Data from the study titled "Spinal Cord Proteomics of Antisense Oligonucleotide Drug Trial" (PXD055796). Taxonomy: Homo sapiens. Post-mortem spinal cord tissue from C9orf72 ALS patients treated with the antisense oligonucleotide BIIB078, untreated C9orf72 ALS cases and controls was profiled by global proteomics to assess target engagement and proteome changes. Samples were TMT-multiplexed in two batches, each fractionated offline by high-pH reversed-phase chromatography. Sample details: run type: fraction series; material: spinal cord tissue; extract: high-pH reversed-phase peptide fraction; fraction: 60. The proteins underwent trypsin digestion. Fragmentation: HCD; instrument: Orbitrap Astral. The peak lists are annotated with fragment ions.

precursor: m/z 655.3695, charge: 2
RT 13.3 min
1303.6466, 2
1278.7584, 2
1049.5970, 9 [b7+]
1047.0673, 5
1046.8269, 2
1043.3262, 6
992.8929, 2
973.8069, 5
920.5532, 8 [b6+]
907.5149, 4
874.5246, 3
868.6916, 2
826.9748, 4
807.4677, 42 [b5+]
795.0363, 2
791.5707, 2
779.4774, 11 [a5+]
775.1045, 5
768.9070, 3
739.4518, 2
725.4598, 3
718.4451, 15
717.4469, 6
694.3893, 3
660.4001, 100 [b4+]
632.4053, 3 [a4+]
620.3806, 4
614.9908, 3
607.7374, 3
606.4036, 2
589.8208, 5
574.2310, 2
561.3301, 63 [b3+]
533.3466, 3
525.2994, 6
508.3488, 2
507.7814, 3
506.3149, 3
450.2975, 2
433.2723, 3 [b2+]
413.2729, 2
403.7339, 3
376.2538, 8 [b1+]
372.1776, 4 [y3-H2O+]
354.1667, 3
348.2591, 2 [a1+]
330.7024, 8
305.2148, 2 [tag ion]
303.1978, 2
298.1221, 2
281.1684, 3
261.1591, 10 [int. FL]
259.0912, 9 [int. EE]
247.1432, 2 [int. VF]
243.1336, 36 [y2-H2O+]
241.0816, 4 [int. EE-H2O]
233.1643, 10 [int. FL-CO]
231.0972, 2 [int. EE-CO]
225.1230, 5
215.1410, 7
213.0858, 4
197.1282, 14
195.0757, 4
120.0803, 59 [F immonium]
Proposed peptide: [TMTpro]-AGQVFLEEL 0.99
Precursor error: -0.4 ppm
Intensity explained: 69%
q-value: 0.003
Specificity: one end was not made by the enzyme
Stretches of unproven order: E8-L9